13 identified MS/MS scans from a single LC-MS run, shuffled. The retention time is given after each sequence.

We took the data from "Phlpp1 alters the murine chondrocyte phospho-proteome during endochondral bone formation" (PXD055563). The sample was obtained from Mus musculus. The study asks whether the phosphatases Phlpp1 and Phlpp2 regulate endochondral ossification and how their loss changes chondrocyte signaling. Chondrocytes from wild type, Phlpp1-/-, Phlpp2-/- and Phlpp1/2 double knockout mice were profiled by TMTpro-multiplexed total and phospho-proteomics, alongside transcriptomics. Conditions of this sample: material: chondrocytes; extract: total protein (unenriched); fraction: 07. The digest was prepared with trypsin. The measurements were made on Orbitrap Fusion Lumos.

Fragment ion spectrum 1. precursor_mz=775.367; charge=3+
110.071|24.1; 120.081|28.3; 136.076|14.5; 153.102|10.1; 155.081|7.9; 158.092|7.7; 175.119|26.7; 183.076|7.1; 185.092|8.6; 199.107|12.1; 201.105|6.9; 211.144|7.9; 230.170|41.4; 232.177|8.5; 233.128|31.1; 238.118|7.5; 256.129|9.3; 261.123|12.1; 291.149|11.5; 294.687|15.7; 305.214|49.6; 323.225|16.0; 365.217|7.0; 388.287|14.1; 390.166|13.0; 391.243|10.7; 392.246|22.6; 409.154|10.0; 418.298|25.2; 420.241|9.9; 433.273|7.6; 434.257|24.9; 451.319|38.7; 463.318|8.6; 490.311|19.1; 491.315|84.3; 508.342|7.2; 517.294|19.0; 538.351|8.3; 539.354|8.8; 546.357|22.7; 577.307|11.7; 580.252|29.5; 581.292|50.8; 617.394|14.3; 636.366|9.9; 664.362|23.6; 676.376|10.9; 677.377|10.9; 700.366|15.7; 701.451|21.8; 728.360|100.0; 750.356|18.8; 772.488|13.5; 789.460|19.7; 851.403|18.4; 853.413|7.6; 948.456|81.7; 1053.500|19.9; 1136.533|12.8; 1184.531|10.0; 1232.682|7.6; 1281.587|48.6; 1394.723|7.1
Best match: (tmtpro)-EM(ox)FPYEASTPTGISASC(cam)R, 99%
Assigned peaks: 120.081 (imm(F)) | 136.076 (imm(Y)) | 158.092 (y1-NH3) | 175.119 (y1) | 238.118 (int(PTG-H2O)) | 256.129 (int(PTG)) | 305.214 (intact tag) | 390.166 (int(PYE)) | 434.257 (b1) | 517.294 (b2-CH4SO) | 580.252 (y5) | 581.292 (b2) | 664.362 (b3-CH4SO) | 700.366 (a3) | 728.360 (b3) | 750.356 (y7) | 851.403 (y8) | 948.456 (y9) | 1136.533 (y11)
Recorded at 74.7 min

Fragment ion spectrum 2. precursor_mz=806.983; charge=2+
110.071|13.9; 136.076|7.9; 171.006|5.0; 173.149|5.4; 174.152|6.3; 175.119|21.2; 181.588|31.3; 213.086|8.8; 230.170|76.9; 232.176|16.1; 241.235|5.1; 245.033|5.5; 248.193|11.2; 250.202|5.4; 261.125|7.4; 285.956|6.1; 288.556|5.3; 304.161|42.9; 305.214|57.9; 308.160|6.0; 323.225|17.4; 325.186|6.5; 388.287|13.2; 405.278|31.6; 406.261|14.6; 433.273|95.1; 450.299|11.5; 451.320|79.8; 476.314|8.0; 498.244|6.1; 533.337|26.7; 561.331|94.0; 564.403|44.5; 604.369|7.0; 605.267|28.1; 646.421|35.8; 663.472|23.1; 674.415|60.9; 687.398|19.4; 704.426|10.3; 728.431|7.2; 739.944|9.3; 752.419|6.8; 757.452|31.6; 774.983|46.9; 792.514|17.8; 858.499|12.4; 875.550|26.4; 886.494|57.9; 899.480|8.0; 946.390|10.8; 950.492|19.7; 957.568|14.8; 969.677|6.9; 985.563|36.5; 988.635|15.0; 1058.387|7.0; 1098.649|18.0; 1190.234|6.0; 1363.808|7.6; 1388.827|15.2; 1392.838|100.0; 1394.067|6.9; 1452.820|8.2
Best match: (tmtpro)-QQLM(ox)EVLK(tmtpro), 99%
Assigned peaks: 305.214 (intact tag) | 405.278 (a1) | 433.273 (b1) | 451.320 (y1) | 533.337 (a2) | 561.331 (b2) | 564.403 (y2) | 646.421 (a3) | 663.472 (y3) | 674.415 (b3) | 757.452 (b4-CH4SO) | 774.983 (p-CH4SO++) | 792.514 (y4) | 875.550 (y5-CH4SO) | 886.494 (b5-CH4SO) | 950.492 (b5) | 985.563 (b6-CH4SO) | 988.635 (y6-CH4SO) | 1098.649 (b7-CH4SO)
Recorded at 77.1 min

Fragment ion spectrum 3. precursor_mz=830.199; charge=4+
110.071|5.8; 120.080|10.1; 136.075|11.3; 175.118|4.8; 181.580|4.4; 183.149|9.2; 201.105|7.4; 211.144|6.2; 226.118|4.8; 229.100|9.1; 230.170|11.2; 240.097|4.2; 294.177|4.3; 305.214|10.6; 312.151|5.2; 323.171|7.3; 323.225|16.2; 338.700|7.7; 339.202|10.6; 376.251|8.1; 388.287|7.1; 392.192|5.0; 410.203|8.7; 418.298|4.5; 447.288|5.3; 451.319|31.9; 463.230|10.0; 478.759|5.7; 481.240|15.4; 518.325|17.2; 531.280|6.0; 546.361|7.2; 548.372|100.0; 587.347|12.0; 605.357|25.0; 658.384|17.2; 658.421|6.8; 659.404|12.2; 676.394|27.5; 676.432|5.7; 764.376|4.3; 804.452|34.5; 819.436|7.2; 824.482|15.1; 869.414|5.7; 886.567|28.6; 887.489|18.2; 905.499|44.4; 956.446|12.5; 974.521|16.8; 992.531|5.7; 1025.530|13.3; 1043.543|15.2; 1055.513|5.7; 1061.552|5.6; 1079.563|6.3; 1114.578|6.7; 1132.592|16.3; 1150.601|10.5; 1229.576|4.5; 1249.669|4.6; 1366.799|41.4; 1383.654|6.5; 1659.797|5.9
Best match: (tmtpro)-AAASAQTSSAVETLPMMPPQSAPIQPK(tmtpro), 99%
Assigned peaks: 183.149 (int(LP-CO)) | 201.105 (int(PM-CO)) | 211.144 (int(LP)) | 226.118 (int(PQ)) | 229.100 (int(PM)) | 305.214 (intact tag) | 323.171 (int(PPQ)) | 339.202 (int(PIQ)) | 376.251 (b1) | 410.203 (int(PPQS)) | 447.288 (b2) | 451.319 (y1) | 481.240 (int(PPQSA)) | 518.325 (b3) | 548.372 (y2) | 587.347 (b4-H2O) | 605.357 (b4) | 658.384 (b5-H2O) | 658.421 (y3-H2O) | 659.404 (y3-NH3) | 676.394 (b5) | 676.432 (y3) | 804.452 (b6) | 886.567 (y5) | 887.489 (b7-H2O) | 905.499 (b7) | 974.521 (b8-H2O) | 992.531 (b8) | 1061.552 (b9-H2O) | 1079.563 (b9) | 1132.592 (b10-H2O) | 1150.601 (b10) | 1249.669 (b11) | 1366.799 (y10)
Recorded at 96.7 min

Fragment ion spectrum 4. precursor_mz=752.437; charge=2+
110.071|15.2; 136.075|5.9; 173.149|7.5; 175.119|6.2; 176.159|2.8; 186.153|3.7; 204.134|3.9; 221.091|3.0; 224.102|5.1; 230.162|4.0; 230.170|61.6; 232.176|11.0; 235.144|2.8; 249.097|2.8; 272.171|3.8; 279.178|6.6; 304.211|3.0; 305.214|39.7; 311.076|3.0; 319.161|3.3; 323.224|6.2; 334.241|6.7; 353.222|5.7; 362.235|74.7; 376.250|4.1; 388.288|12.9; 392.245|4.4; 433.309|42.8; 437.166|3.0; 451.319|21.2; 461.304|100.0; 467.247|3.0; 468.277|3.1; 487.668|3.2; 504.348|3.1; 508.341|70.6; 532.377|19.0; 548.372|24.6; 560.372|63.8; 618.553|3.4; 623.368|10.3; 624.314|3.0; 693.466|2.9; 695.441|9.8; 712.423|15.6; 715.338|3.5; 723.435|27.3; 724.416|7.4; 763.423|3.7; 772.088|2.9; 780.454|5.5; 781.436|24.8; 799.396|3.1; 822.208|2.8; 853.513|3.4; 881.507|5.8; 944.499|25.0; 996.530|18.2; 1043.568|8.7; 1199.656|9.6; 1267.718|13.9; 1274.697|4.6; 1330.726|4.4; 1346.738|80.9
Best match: (tmtpro)-GVVYGTDGK(tmtpro), 99%
Assigned peaks: 136.075 (imm(Y)) | 221.091 (int(YG)) | 305.214 (intact tag) | 334.241 (a1) | 362.235 (b1) | 433.309 (a2) | 437.166 (int(YGTD)) | 451.319 (y1) | 461.304 (b2) | 508.341 (y2) | 532.377 (a3) | 560.372 (b3) | 623.368 (y3) | 695.441 (a4) | 723.435 (b4) | 724.416 (y4) | 763.423 (y5-H2O) | 780.454 (b5) | 781.436 (y5) | 853.513 (a6) | 881.507 (b6) | 944.499 (y6) | 996.530 (b7) | 1043.568 (y7)
Recorded at 56.0 min

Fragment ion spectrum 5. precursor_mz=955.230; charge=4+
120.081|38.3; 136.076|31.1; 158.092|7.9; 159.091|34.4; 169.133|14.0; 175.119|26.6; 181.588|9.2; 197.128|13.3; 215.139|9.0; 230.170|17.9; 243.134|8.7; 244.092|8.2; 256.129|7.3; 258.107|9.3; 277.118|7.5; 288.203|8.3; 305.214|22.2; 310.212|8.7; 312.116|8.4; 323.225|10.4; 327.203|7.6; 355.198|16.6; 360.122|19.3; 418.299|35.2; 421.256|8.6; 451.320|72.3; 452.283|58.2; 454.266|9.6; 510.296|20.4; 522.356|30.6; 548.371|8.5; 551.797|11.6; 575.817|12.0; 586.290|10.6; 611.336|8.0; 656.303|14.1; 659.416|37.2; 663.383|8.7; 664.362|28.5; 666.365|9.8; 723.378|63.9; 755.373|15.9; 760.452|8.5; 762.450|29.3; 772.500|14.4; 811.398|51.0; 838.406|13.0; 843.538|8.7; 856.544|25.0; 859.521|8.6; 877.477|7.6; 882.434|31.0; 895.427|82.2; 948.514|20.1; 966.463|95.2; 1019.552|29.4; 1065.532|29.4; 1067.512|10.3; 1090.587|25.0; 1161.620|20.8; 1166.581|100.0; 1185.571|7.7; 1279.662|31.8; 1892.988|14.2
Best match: (tmtpro)-FPDM(ox)AANVIPVLM(ox)EFLSDSNEAAAADVLEFVR, 99%
Assigned peaks: 120.081 (imm(F)) | 158.092 (y1-NH3) | 169.133 (int(PV-CO)) | 175.119 (y1) | 197.128 (int(PV)) | 215.139 (int(LE-CO)) | 243.134 (int(LE)) | 244.092 (int(NE)) | 258.107 (int(AAD)) | 277.118 (int(EF)) | 305.214 (intact tag) | 310.212 (int(VIP)) | 327.203 (int(NVI)) | 360.122 (int(PDM(ox))) | 421.256 (y3) | 452.283 (b1) | 586.290 (int(PVLM(ox)E)) | 663.383 (y5) | 664.362 (b3) | 762.450 (y6) | 811.398 (b4) | 838.406 (y16-H2O++) | 877.477 (y7) | 882.434 (b5) | 895.427 (y17-NH3++) | 948.514 (y8) | 1019.552 (y9) | 1067.512 (b7) | 1090.587 (y10) | 1161.620 (y11) | 1166.581 (b8) | 1279.662 (b9)
Recorded at 134.1 min

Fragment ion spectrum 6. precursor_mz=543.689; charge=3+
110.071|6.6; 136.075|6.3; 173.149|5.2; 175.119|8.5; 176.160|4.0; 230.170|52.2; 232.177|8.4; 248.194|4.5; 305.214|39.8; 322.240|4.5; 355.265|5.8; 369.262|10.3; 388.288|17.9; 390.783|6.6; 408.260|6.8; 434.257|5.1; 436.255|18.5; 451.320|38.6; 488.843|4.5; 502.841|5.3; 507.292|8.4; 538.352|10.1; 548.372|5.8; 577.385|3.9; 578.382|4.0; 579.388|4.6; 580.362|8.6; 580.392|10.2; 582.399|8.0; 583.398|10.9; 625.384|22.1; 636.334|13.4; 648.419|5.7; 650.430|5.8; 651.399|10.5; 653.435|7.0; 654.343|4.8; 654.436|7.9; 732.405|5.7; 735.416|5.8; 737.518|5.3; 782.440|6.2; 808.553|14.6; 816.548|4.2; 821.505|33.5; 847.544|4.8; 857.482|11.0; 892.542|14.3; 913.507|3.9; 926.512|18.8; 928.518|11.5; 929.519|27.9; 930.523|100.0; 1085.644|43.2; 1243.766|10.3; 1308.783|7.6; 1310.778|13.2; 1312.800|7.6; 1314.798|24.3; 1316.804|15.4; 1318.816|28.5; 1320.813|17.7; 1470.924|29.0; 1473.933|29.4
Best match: (tmtpro)-K(tmtpro)APVSSK(tmtpro), 98%
Assigned peaks: 305.214 (intact tag) | 369.262 (b1++) | 451.320 (y1) | 502.841 (b4++) | 538.352 (y2) | 625.384 (y3) | 737.518 (b1) | 808.553 (b2) | 821.505 (y5) | 892.542 (y6)
Recorded at 43.8 min

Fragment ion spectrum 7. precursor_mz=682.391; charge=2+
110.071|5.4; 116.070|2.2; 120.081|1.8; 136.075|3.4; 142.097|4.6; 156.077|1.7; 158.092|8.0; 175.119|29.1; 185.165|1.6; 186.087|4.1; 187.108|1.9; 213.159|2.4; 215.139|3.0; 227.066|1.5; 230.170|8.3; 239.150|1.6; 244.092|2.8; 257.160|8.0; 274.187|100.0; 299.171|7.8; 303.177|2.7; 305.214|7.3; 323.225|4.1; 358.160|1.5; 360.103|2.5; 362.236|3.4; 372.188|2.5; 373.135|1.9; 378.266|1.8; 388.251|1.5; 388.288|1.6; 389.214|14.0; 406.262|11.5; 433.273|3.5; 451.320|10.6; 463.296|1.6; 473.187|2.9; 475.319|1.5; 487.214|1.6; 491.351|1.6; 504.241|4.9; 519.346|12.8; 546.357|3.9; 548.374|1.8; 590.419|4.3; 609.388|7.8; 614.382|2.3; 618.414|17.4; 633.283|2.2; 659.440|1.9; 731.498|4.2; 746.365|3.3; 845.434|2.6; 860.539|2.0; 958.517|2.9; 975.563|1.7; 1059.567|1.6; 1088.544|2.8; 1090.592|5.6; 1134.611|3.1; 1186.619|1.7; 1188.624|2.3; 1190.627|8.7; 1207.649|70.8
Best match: (tmtpro)-TLVIEDDVR, 99%
Assigned peaks: 158.092 (y1-NH3) | 175.119 (y1) | 185.165 (int(LV-CO)) | 213.159 (int(LV)) | 257.160 (y2-NH3) | 274.187 (y2) | 305.214 (intact tag) | 358.160 (int(IED)) | 360.103 (int(EDD)) | 372.188 (y3-NH3) | 378.266 (a1) | 389.214 (y3) | 406.262 (b1) | 473.187 (int(IEDD)) | 487.214 (y4-NH3) | 491.351 (a2) | 504.241 (y4) | 519.346 (b2) | 590.419 (a3) | 618.414 (b3) | 633.283 (y5) | 731.498 (b4) | 746.365 (y6) | 845.434 (y7) | 860.539 (b5) | 958.517 (y8) | 975.563 (b6) | 1090.592 (b7)
Recorded at 75.0 min

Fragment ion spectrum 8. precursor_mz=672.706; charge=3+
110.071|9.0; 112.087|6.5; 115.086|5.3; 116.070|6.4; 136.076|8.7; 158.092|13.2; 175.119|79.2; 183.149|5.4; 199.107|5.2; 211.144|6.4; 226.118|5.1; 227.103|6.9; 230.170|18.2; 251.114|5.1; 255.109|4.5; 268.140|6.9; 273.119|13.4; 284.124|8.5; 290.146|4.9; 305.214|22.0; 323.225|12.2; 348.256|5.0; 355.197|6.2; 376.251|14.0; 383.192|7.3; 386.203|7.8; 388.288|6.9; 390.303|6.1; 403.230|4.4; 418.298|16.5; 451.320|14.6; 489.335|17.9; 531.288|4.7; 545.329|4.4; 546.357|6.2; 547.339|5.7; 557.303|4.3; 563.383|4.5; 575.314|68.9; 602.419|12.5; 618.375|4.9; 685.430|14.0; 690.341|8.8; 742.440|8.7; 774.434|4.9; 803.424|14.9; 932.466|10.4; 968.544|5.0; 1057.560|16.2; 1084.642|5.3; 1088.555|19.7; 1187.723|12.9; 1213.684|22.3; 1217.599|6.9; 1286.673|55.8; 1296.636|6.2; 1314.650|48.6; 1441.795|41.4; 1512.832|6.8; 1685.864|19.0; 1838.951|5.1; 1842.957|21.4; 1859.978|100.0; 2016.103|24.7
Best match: (tmtpro)-LQRPEGVEIDATLDR, 99%
Assigned peaks: 112.087 (imm(R-NH3)) | 158.092 (y1-NH3) | 175.119 (y1) | 199.107 (int(PE-CO)) | 227.103 (int(PE)) | 273.119 (y2-NH3) | 284.124 (int(PEG)) | 290.146 (y2) | 305.214 (intact tag) | 383.192 (int(PEGV)) | 386.203 (y3-NH3) | 390.303 (a1) | 403.230 (y3) | 418.298 (b1) | 546.357 (b2) | 557.303 (y5-H2O) | 575.314 (y5) | 685.430 (b3-NH3) | 690.341 (y6) | 803.424 (y7) | 932.466 (y8) | 968.544 (b6-NH3) | 1084.642 (b7) | 1088.555 (y10) | 1213.684 (b8) | 1217.599 (y11) | 1296.636 (y12-H2O) | 1314.650 (y12) | 1441.795 (b10) | 1512.832 (b11) | 2016.103 (p)
Recorded at 72.3 min

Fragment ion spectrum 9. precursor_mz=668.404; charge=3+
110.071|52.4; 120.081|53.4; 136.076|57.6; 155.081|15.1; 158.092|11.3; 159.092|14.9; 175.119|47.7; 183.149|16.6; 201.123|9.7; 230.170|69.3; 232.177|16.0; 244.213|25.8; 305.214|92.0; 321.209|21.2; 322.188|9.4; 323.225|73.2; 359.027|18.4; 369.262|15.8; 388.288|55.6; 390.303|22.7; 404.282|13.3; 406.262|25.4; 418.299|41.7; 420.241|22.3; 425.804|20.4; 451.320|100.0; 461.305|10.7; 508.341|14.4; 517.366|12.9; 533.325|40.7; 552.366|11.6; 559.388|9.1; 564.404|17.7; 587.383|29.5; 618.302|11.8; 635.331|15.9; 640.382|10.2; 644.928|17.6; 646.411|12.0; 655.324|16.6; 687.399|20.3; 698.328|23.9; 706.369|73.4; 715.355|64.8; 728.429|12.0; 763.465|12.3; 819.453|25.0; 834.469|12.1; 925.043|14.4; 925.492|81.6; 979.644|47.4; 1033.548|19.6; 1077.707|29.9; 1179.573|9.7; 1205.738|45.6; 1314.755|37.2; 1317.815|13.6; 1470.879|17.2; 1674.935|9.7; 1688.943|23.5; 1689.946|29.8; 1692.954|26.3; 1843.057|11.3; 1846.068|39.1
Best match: (tmtpro)-IDLK(tmtpro)PLPPMTNR, 99%
Assigned peaks: 158.092 (y1-NH3) | 175.119 (y1) | 305.214 (intact tag) | 390.303 (a1) | 418.299 (b1) | 533.325 (b2) | 618.302 (y5) | 644.928 (b6++) | 646.411 (b3) | 698.328 (y6-NH3) | 715.355 (y6) | 925.492 (y8) | 1470.879 (y10)
Recorded at 87.3 min

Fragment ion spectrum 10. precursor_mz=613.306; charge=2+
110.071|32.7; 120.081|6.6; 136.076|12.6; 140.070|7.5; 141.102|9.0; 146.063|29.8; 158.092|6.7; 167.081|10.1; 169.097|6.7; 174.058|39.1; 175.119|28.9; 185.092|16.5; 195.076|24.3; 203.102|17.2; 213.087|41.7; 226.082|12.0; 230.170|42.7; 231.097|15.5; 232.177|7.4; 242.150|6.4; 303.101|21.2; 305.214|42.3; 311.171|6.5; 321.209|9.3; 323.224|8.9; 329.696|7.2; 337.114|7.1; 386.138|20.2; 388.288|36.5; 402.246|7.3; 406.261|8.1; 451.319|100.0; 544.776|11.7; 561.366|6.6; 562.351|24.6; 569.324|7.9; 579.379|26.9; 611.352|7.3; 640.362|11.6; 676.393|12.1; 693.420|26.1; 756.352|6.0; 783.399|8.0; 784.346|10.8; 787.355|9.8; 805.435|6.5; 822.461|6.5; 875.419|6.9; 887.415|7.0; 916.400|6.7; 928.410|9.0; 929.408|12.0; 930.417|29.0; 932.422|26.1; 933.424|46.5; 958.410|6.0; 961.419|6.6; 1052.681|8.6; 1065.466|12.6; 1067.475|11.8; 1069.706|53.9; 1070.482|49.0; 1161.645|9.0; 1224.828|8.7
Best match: (ac)-METENQK(tmtpro), 99%
Assigned peaks: 146.063 (a1) | 174.058 (b1) | 303.101 (b2) | 305.214 (intact tag) | 386.138 (b3-H2O) | 451.319 (y1) | 561.366 (y2-H2O) | 562.351 (y2-NH3) | 579.379 (y2) | 676.393 (y3-NH3) | 693.420 (y3) | 805.435 (y4-NH3) | 822.461 (y4)
Recorded at 42.8 min

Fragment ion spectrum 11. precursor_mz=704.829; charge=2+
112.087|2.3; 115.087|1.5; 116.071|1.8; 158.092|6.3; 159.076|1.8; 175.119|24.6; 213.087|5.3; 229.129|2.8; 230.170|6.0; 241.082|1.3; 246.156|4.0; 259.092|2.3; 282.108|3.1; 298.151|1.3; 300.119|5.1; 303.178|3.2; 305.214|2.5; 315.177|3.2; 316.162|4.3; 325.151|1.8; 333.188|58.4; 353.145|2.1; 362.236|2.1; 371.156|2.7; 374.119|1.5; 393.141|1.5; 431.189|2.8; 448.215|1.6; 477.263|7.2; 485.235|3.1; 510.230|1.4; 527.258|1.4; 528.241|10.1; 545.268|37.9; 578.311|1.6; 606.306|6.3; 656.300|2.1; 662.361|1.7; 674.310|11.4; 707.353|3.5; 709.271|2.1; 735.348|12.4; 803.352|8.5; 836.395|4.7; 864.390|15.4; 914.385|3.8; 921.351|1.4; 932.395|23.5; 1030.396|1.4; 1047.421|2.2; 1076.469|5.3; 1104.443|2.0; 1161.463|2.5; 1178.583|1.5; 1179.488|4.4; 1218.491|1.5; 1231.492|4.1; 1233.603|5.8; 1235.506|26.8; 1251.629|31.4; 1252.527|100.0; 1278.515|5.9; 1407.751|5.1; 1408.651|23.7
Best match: (tmtpro)-GDEEEPDSAR, 99%
Assigned peaks: 112.087 (imm(R-NH3)) | 158.092 (y1-NH3) | 159.076 (int(SA)) | 175.119 (y1) | 213.087 (int(PD)) | 229.129 (y2-NH3) | 241.082 (int(EE-H2O)) | 246.156 (y2) | 259.092 (int(EE)) | 282.108 (int(PDS-H2O)) | 300.119 (int(PDS)) | 305.214 (intact tag) | 315.177 (y3-H2O) | 316.162 (y3-NH3) | 333.188 (y3) | 362.236 (b1) | 371.156 (int(PDSA)) | 374.119 (int(DEE)) | 431.189 (y4-NH3) | 448.215 (y4) | 477.263 (b2) | 527.258 (y5-H2O) | 528.241 (y5-NH3) | 545.268 (y5) | 578.311 (a3) | 606.306 (b3) | 656.300 (y6-H2O) | 674.310 (y6) | 707.353 (a4) | 735.348 (b4) | 803.352 (y7) | 836.395 (a5) | 864.390 (b5) | 914.385 (y8-H2O) | 932.395 (y8) | 1030.396 (y9-NH3) | 1047.421 (y9) | 1076.469 (b7) | 1408.651 (p)
Recorded at 24.4 min

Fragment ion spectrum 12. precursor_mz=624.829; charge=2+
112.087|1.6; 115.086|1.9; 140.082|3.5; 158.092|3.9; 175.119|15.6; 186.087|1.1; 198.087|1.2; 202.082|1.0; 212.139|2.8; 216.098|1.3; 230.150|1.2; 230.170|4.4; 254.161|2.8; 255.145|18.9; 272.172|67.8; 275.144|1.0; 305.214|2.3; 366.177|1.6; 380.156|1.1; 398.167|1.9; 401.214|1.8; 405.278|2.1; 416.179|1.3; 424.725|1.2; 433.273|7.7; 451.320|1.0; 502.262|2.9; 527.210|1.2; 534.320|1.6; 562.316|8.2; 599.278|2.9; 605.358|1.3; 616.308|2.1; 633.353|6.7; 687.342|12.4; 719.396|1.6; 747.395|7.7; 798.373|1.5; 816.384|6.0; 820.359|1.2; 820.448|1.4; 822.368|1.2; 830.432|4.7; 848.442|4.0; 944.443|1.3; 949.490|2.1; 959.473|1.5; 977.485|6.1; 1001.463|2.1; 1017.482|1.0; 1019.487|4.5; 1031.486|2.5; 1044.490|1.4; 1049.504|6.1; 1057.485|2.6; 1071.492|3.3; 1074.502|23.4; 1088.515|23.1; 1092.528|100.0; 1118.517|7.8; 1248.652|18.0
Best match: (tmtpro)-QEANTEPR, 99%
Assigned peaks: 112.087 (imm(R-NH3)) | 158.092 (y1-NH3) | 175.119 (y1) | 186.087 (int(AN)) | 198.087 (int(NT-H2O)) | 216.098 (int(NT)) | 254.161 (y2-H2O) | 255.145 (y2-NH3) | 272.172 (y2) | 305.214 (intact tag) | 401.214 (y3) | 405.278 (a1) | 416.179 (int(EANT)) | 433.273 (b1) | 502.262 (y4) | 534.320 (a2) | 562.316 (b2) | 599.278 (y5-NH3) | 605.358 (a3) | 616.308 (y5) | 633.353 (b3) | 687.342 (y6) | 719.396 (a4) | 747.395 (b4) | 798.373 (y7-H2O) | 816.384 (y7) | 820.448 (a5) | 830.432 (b5-H2O) | 848.442 (b5) | 949.490 (a6) | 959.473 (b6-H2O) | 977.485 (b6) | 1248.652 (p)
Recorded at 21.0 min

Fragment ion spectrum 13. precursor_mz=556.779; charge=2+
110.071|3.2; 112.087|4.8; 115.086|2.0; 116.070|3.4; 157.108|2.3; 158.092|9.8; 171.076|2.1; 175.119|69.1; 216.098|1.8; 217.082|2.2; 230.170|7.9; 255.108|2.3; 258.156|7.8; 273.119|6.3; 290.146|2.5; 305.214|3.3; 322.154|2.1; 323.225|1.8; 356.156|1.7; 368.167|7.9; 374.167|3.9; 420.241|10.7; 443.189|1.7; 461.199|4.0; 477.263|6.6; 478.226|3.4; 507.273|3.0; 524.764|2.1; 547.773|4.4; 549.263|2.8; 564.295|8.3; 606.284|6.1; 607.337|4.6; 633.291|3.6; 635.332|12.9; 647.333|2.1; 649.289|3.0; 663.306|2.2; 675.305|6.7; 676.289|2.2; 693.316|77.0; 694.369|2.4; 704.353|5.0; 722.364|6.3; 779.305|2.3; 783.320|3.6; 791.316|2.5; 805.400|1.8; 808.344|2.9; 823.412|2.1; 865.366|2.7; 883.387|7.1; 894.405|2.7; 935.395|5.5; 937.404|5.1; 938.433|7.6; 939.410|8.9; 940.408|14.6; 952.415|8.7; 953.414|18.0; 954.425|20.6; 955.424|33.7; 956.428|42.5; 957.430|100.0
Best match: (tmtpro)-DSGASTDR, 99%
Assigned peaks: 112.087 (imm(R-NH3)) | 157.108 (y1-H2O) | 158.092 (y1-NH3) | 175.119 (y1) | 216.098 (int(SGA)) | 217.082 (int(TD)) | 273.119 (y2-NH3) | 290.146 (y2) | 305.214 (intact tag) | 374.167 (y3-NH3) | 420.241 (b1) | 461.199 (y4-NH3) | 478.226 (y4) | 507.273 (b2) | 547.773 (p-H2O++) | 549.263 (y5) | 564.295 (b3) | 606.284 (y6) | 607.337 (a4) | 635.332 (b4) | 675.305 (y7-H2O) | 676.289 (y7-NH3) | 693.316 (y7) | 694.369 (a5) | 704.353 (b5-H2O) | 722.364 (b5) | 805.400 (b6-H2O) | 823.412 (b6) | 938.433 (b7)
Recorded at 15.7 min